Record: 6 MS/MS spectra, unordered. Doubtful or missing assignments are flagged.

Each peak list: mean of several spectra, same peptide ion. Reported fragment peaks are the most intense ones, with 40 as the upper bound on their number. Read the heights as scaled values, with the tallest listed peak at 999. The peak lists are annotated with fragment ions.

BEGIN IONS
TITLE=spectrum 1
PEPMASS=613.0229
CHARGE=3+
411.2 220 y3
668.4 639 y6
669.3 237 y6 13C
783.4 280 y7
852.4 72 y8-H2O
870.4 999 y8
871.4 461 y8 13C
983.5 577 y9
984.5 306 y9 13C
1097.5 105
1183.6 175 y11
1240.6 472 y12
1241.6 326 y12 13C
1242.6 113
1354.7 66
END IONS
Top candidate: VIGTLLGSLLSDGTVHVR - 90%
Monoisotopic mass: 1836.0469 Da | Order not shown by the fragments: V1-L6, S8-L9, G13-V15, H16-R18

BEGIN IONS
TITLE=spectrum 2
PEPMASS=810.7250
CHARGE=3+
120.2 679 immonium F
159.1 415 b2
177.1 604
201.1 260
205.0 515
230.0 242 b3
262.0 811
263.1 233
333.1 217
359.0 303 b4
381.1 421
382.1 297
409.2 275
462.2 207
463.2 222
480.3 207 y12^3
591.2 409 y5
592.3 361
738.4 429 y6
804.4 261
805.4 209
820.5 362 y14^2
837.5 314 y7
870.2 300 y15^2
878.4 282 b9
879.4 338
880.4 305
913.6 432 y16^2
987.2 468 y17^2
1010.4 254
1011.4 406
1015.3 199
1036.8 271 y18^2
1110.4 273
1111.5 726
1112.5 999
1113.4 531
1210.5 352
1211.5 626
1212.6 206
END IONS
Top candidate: TGAEVM[Oxidation]SVSNDDENKVFGIVFR - 99%
Monoisotopic mass: 2429.1533 Da | Order not shown by the fragments: T1-G2, D11-K15, G18-R22

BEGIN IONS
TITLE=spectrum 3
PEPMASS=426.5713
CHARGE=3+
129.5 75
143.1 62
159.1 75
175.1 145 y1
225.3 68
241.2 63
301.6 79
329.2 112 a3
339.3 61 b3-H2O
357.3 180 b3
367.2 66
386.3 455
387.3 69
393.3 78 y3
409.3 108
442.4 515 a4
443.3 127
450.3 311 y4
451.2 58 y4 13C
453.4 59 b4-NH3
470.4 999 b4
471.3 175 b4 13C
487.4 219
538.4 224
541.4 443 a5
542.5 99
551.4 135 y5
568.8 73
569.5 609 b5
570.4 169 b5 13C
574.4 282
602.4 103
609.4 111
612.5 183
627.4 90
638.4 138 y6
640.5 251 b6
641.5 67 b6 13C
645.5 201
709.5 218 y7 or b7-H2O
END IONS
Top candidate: RLSLVASTGAM[Oxidation]R - 99%
Monoisotopic mass: 1276.6922 Da | Order not shown by the fragments: R1-S3, A10-M11

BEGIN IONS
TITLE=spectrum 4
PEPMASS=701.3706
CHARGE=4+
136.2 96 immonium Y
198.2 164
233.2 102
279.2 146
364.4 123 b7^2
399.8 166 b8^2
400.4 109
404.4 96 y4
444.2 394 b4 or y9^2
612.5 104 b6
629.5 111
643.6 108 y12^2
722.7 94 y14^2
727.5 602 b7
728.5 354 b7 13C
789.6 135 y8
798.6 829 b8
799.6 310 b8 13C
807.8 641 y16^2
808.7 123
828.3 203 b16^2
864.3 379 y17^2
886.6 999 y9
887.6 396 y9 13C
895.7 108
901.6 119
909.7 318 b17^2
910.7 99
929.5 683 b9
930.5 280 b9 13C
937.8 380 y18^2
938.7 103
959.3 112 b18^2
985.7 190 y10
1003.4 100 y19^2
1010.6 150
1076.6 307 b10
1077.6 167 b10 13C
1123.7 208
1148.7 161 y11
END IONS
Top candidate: RISSPADAMFIGLGTHYVPSANLGSLK - 99%
Monoisotopic mass: 2801.4534 Da | Order not shown by the fragments: R1-A6, G12-L13, G14-T15, S20-L23, G24-K27

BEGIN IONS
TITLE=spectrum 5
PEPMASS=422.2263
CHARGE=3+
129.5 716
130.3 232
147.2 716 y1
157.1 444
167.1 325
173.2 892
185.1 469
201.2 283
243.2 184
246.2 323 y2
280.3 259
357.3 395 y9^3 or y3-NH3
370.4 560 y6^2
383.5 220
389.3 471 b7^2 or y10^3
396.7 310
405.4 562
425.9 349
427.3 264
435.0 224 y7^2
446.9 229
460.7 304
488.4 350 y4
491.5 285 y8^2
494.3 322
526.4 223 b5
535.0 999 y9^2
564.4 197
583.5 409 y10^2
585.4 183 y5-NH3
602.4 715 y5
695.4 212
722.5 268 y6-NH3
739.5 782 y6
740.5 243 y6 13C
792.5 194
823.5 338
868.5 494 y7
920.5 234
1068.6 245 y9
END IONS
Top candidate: VPSLEHNNQVK - 99%
Monoisotopic mass: 1263.6571 Da | Order not shown by the fragments: N8-Q9

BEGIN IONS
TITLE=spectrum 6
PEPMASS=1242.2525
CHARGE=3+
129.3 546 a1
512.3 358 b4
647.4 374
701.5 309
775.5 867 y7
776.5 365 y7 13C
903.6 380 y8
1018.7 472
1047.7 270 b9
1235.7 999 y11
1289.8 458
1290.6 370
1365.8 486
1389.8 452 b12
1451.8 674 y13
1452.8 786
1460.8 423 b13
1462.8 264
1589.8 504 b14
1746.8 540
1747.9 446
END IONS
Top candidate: RIELFDTGN[Deamidated]DQVAEGTPVQMASEMSNQELISTGR - 75% / RIELFDTGNDQ[Deamidated]VAEGTPVQMASEMSNQELISTGR - 10%
The peaks do not settle the modification site.

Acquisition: This sample is of Zea mays origin. Peptide fragmentation: HCD. Fragment masses are of low resolution, good to about 0.5 m/z.